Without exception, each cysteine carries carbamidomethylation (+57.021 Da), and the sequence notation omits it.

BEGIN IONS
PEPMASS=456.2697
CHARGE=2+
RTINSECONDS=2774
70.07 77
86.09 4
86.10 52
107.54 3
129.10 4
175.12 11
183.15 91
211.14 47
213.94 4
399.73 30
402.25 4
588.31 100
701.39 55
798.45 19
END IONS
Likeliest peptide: LPIGENIR (0.99)
Backbone bonds with an ion: 5 of 7
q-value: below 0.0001
Order not fixed by the main ion series: G4-E5, N6-I7
Annotation: 70.07 immonium P, 86.10 immonium L/I, 175.12 y1, 183.15 a2, 211.14 b2, 399.73 y7^2, 402.25 y3, 588.31 y5, 701.39 y6, 798.45 y7

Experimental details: Taxon: Microbacterium sp. Shotgun proteomics of the bacterium Microbacterium sp. Viu2A exposed to 10 µM uranyl nitrate versus an unexposed control. Cells were sampled 30 min, 4 h and 24 h after exposure, and proteins were identified against a database derived from the strain's complete genome. Sample conditions: strain: Viu2A. For digestion, trypsin was used. The instrument in this experiment was Q Exactive HF.